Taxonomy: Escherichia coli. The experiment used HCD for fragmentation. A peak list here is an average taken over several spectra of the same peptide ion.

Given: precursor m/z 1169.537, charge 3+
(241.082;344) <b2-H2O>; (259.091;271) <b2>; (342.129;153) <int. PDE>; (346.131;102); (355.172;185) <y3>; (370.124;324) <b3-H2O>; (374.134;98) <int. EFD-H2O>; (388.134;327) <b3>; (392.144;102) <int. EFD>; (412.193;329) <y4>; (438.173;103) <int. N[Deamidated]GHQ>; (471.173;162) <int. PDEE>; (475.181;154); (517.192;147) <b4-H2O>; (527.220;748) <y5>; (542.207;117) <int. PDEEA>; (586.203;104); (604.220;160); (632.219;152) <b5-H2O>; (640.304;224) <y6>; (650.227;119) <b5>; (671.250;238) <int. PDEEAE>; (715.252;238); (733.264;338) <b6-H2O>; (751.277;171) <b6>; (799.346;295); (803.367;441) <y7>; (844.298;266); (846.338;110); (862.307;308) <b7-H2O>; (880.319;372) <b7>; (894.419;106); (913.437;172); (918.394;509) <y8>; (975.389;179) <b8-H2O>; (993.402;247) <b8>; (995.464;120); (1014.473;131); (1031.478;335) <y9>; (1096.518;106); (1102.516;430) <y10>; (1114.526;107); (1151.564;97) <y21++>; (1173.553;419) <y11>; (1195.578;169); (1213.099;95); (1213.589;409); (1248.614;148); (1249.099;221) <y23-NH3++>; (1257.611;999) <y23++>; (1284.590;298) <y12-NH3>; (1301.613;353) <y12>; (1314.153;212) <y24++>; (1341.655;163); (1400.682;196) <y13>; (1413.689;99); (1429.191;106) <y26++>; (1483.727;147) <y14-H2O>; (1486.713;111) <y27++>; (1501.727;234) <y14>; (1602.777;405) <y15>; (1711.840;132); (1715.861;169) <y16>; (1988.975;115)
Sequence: EEEFDTEIPDEEAEKITTVQAAIDYIN[Deamidated]GHQA
How sure: 0.99
Not ruled out: none
Modified residues: deamidation on N27; Formula: C151H228N36O60; Cleavages seen: 22 of 30; Source protein: Acyl carrier protein (acpP, P0A6A8); Protein positions: 48-78